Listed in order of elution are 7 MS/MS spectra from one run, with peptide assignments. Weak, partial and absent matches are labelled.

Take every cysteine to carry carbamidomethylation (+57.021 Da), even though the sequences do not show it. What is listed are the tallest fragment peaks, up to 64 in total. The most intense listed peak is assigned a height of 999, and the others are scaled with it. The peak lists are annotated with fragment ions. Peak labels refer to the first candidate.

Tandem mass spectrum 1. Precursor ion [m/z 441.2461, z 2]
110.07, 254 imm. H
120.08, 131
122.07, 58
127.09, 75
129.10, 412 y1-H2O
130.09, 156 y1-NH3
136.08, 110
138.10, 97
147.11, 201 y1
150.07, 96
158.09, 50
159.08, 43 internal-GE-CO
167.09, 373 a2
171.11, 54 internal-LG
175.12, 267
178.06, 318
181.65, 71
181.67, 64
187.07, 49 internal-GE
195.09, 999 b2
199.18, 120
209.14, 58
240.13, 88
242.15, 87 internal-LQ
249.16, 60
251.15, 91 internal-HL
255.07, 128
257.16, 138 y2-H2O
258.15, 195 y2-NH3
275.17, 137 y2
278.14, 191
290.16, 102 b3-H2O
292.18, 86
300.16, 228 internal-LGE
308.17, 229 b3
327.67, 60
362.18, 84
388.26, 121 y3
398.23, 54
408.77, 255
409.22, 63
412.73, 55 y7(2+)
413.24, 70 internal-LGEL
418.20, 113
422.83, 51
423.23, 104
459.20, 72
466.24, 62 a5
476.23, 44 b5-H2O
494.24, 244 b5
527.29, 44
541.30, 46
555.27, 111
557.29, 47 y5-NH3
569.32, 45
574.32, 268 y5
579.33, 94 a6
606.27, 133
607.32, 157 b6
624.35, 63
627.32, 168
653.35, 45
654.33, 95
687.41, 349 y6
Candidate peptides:
#1 GHLGELQK - 0.99
Elemental formula: C38H64N12O12 | Theoretical neutral mass: 880.4767 Da | Source protein: Sec-independent protein translocase protein TatB (tatB, P9WG99) | Protein positions: 64-71

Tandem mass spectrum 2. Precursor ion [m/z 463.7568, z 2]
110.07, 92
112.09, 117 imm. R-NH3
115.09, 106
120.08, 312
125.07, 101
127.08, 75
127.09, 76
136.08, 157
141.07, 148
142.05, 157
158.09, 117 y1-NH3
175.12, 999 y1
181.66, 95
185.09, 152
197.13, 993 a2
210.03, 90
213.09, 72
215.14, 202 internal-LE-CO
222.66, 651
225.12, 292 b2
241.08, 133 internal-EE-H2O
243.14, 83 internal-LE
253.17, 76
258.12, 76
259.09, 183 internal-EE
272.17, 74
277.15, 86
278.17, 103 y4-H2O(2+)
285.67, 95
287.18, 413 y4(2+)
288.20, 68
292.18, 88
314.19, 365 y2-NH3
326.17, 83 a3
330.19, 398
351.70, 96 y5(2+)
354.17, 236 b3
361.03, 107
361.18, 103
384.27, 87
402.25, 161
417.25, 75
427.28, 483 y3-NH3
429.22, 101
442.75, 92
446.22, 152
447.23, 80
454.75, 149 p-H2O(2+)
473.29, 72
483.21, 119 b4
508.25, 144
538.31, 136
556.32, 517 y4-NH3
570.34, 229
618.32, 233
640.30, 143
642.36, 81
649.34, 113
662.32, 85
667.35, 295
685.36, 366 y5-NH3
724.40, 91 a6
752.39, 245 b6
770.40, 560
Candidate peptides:
#1 [Gln->pyro-Glu]-QLEELRR - 0.85
Elemental formula: C39H67N13O13 | Theoretical neutral mass: 925.4981 Da | Source protein: Ketol-acid reductoisomerase (NADP(+)) (ilvC, P9WKJ7) | Protein positions: 302-308

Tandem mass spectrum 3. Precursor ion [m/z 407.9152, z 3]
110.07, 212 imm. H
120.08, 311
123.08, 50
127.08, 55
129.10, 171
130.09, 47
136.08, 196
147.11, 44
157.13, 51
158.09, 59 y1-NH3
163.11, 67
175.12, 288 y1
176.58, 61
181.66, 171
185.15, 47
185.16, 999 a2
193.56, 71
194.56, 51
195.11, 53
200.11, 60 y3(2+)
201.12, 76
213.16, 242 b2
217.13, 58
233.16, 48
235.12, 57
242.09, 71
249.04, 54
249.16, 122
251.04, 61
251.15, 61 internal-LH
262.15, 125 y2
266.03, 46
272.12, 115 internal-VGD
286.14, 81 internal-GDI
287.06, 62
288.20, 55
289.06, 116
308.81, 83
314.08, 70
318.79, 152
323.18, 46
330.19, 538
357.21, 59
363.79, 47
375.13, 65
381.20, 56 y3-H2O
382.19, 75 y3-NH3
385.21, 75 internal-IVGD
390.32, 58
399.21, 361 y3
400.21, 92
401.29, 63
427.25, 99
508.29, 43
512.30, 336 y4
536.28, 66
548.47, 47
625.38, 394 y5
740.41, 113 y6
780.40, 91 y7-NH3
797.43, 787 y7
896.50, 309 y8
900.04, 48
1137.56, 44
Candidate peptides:
#1 IVIVGDILHSR - 0.99
Elemental formula: C55H96N16O15 | Theoretical neutral mass: 1220.7241 Da | Source protein: Aspartate carbamoyltransferase catalytic subunit (pyrB, P9WIT7) | Protein positions: 163-173

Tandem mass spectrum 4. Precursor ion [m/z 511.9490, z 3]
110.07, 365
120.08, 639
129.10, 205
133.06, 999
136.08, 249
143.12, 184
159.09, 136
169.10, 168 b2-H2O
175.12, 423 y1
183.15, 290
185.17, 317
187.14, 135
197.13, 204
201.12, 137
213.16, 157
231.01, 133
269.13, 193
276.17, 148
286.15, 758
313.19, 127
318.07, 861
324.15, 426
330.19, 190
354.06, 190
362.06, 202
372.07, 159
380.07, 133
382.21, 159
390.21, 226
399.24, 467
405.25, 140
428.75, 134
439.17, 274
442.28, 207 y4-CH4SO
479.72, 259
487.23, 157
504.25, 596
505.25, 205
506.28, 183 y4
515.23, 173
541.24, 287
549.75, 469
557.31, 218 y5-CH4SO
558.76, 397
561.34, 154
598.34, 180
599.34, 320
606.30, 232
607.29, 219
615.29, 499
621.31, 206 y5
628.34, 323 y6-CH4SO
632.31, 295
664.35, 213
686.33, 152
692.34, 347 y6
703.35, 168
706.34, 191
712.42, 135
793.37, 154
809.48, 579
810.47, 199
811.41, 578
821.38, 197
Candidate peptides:
#1 VSGTILTAVADLM[Oxidation]AR - 0.90
Elemental formula: C65H116N18O22S | Theoretical neutral mass: 1532.8232 Da | Source protein: Sulfite reductase [ferredoxin] (sir, P9WJ03) | Protein positions: 353-367

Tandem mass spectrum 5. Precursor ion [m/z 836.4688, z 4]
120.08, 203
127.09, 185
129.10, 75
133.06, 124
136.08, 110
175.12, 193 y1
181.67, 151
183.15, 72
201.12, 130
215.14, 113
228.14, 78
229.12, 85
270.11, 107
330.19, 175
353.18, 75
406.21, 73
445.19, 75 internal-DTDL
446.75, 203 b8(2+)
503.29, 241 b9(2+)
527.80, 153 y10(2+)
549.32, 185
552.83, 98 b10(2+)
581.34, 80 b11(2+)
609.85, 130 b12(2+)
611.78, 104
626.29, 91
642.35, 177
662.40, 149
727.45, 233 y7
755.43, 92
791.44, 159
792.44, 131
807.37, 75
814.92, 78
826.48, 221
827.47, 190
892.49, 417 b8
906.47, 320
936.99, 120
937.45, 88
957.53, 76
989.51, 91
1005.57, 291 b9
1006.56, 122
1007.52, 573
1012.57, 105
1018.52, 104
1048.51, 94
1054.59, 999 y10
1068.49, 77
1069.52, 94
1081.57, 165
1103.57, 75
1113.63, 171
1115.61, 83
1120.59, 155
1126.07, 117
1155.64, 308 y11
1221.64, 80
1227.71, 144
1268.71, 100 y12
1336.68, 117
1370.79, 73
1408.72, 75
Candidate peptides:
#1 LLRDPPAELVGGVVDTDLLTLTPETPLAAVTR - 0.90
Elemental formula: C149H252N38O48 | Theoretical neutral mass: 3341.8446 Da | Source protein: Conserved protein (Rv1232c, O86315) | Protein positions: 347-378

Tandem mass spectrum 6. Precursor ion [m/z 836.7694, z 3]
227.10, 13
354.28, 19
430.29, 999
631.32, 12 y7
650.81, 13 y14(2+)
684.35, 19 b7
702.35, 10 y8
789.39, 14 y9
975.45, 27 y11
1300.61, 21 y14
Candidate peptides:
#1 GVADLLDGVLAALPEVGESASASGGPR - 0.60

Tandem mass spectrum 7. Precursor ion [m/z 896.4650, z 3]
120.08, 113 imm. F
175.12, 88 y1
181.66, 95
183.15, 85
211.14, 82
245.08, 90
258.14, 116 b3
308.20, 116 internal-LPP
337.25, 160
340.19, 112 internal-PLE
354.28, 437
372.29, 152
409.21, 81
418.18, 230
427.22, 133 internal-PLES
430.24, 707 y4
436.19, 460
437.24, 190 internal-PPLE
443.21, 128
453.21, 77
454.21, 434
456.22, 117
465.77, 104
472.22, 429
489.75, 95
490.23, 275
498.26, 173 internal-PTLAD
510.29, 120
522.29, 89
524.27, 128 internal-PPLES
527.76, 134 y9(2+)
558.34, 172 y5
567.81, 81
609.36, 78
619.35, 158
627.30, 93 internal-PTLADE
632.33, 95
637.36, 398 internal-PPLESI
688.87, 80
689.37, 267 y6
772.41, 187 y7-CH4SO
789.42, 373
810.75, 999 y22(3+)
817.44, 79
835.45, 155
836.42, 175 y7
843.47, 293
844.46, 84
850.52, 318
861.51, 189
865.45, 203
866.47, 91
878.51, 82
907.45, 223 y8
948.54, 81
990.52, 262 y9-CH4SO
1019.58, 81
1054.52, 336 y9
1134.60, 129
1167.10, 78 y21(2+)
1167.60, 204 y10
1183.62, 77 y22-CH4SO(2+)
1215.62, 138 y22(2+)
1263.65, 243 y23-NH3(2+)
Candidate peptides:
#1 SGLPPLESIPTLADEIFAM[Oxidation]MKPSAR - 0.85
Elemental formula: C119H195N29O37S2 | Theoretical neutral mass: 2686.3710 Da | Source protein: Thioesterase TesA (tesA, P9WQD5) | Protein positions: 69-93

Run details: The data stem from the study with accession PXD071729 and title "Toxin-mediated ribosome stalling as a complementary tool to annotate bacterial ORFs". Source organism: Mycobacterium tuberculosis H37Rv. The protease here was trypsin. Spectra from Orbitrap Eclipse.